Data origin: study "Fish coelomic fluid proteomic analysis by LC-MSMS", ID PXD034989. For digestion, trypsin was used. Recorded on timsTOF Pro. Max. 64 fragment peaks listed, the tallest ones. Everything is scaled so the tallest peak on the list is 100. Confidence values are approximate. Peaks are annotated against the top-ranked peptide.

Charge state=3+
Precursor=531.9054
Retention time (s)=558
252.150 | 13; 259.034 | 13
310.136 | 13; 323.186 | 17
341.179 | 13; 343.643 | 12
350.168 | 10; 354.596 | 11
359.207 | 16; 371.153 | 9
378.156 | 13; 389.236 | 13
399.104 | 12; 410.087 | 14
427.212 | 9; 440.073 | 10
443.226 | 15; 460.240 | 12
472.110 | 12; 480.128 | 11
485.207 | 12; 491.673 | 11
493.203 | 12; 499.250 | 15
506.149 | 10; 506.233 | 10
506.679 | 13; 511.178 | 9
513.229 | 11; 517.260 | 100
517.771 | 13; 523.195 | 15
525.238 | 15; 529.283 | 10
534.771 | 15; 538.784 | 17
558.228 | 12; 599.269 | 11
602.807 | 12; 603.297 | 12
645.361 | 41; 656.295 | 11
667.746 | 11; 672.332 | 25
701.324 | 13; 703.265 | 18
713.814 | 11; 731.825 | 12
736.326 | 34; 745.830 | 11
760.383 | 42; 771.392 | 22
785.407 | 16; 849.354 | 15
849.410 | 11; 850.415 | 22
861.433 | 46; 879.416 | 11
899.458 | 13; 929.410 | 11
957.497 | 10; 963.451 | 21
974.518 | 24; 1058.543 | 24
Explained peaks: 323.186: y6^2+; 499.250: y5-H2O; 517.260: y5; 529.283: y10-H2O^2+; 602.807: y11^2+; 645.361: y6; 731.825: y13-NH3^2+; 760.383: y7; 861.433: y8; 957.497: y9-NH3; 974.518: y9; 1058.543: y10-NH3
Peptide: NDC(cam)ETLTDKPTDGK (0.90)
Mods: carbamidomethylation on C3
Formula: C63H104N18O28S
Calculated mass: 1592.6988 Da
Share of listed intensity explained: 33%
Cleavages seen: 6 of 13
From protein: Complement component C9 (c9, A0A6P6K562)
Location: 460-473
Measured neutral mass: 1592.694 Da
Order not shown by the fragments: N1-C3, E4-T5, P10-K14